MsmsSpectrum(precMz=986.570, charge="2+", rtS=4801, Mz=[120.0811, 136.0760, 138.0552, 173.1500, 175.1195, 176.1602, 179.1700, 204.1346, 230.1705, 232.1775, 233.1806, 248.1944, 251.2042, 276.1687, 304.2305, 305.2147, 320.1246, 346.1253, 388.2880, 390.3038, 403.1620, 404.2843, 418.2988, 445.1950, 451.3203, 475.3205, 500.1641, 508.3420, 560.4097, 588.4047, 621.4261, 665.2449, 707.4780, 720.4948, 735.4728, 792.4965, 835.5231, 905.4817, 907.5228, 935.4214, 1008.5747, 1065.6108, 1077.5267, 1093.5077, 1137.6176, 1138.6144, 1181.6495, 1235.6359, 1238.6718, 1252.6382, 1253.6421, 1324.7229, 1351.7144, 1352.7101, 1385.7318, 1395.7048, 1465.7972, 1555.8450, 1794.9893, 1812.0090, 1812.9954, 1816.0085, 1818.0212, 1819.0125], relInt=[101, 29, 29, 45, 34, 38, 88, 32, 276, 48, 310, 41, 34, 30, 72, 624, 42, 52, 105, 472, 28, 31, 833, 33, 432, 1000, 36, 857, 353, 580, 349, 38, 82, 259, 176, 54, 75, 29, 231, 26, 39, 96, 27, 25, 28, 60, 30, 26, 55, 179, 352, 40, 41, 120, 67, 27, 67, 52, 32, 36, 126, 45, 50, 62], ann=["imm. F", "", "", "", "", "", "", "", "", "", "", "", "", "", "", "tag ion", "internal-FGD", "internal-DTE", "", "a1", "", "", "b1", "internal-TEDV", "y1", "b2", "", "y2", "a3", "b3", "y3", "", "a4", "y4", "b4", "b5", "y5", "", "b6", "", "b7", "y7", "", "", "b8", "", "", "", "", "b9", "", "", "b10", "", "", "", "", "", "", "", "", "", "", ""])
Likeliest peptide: [+304.2071]-LGIFGDTEDVLGK[+304.2071]
Conf.: very strong
Chemical formula: C77[13C]14H148N16[15N]4O27 | Bond coverage: 12 of 12 | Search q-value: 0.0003 | Species: Rattus norvegicus | Precursor neutral mass: 1971.125 Da | Residues whose order the peaks leave open: none

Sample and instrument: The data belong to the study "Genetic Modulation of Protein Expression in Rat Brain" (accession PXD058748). Sampled organism(s): Rattus norvegicus. Proteins were cut into peptides with trypsin. Spectra from Orbitrap Fusion, fragmentation method HCD.